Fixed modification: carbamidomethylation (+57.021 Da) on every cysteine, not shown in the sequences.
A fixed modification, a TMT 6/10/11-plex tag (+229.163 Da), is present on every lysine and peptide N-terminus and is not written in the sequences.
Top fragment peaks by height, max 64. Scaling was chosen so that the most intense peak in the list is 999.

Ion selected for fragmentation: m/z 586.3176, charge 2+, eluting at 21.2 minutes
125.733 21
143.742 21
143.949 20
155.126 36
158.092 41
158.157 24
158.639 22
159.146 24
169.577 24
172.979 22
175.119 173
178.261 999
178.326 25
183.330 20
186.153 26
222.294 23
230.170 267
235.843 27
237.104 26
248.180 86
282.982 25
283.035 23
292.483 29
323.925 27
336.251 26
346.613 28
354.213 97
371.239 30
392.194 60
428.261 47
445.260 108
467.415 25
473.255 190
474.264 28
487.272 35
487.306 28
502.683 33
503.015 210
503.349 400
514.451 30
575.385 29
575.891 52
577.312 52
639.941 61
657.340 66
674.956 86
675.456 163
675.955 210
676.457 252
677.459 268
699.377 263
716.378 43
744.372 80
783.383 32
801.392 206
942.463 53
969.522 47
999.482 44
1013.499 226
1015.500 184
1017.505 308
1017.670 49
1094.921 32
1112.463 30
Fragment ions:
y1+ +R	175.119
y3+ +PV	371.239
y4+ +G	428.261
y7+ +PSS	699.377
b3+ +GGE	473.255
b5+ +PS	657.340
b6+ +S	744.372
b7+ +G	801.392
y1-NH3+	158.092
y3-NH3+	354.213
b7-H2O+	783.383
a3+	445.260
a6+	716.378
prec-H2O++	577.312
intact tag	230.170
Best match: GGEPSSGPVR
ID confidence: 0.99
Theoretical neutral mass: 1170.6196 Da
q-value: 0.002
Measured neutral mass: 1170.621 Da

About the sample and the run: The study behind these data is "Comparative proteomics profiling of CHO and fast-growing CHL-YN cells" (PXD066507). Sample origin: Cricetulus griseus. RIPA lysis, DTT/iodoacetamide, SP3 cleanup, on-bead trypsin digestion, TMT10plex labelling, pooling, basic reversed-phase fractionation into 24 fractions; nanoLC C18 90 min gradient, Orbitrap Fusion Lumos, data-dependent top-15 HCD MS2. Experimental condition: tmt channels: CHO-K1-IgG cells, CHL-YN-IgG cells, lung tissue (triplicates); fraction: 23. The enzyme used for digestion was trypsin. The spectra come from Orbitrap Fusion Lumos, and fragmentation was by HCD.